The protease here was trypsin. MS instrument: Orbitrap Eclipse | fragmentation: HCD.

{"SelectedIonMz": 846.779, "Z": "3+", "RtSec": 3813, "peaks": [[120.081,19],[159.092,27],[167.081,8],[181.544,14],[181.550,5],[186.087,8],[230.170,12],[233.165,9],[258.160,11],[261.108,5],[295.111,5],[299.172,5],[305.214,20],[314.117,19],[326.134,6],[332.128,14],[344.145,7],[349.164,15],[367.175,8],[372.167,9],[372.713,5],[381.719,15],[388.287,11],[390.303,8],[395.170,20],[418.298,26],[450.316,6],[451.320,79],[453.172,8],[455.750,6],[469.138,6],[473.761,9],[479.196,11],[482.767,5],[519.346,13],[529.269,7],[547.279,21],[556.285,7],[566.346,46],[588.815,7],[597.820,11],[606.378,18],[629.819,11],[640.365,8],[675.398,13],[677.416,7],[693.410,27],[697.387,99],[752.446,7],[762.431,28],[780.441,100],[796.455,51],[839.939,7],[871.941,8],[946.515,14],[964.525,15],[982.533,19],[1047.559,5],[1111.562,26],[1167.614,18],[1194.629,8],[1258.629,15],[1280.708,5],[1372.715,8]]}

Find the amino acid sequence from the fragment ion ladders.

Precursor (3+) at m/z 846.779: neutral mass 2537.315 Da.

Reading from the C-terminal end, the y series starts at water plus a proton (19.018):
y1 451.320: +432.302 = K(+304.21)
y2 566.346: +115.026 = D
y3 697.387: +131.041 = M
y4 796.455: +99.068 = V
y5 982.533: +186.078 = W
y7 1167.614: +185.081 = a gap that could be A + N, or G + Q
y8 1280.708: +113.094 = L/I
Taking the last y ion from MH+ leaves 1257.61 = a stretch that the mass alone does not identify

b ions read from the N-terminal end; the starting point is a proton (1.007):
b1 418.298: +417.291 = L/I with the terminal +304.21
b2 519.346: +101.048 = T
b3 606.378: +87.032 = S
b4 693.410: +87.032 = S
b5 780.441: +87.031 = S
b7 964.525: +184.084 = a gap that could be P + S
b8 1111.562: +147.037 = M(+15.99)
b9 1258.629: +147.067 = F

What the steps support is (tmtpro)-LTSSS{184.084}M(ox)FL{185.081}WVMDK(tmtpro); they leave the rest open. L is written for L/I.

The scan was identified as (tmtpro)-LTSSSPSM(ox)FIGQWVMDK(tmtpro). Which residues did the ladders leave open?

184.084: PS, 184.085 by calculation
185.081: GQ, 185.080 by calculation
Whole peptide: calculated 2537.316 Da, measured 2537.315.

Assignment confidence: 0.99
Matched peaks: 451.320 -> y1; 566.346 -> y2; 697.387 -> y3; 796.455 -> y4; 982.533 -> y5; 1167.614 -> y7; 1280.708 -> y8; 418.298 -> b1; 519.346 -> b2; 606.378 -> b3; 693.410 -> b4; 780.441 -> b5; 964.525 -> b7; 1111.562 -> b8; 1258.629 -> b9; 482.767 -> y5-H2O 2+; 675.398 -> b4-H2O; 762.431 -> b5-H2O; 946.515 -> b7-H2O; 1047.559 -> b8-CH4SO; 1194.629 -> b9-CH4SO; 390.303 -> a1; 752.446 -> a5; 186.087 -> GQ internal; 295.111 -> M(ox)F internal; 299.172 -> IGQ internal; 314.117 -> PSM(ox)-H2O internal; 332.128 -> PSM(ox) internal; 372.167 -> GQW internal; 479.196 -> PSM(ox)F internal; 120.081 -> imm F; 159.092 -> imm W; 305.214 -> tag ion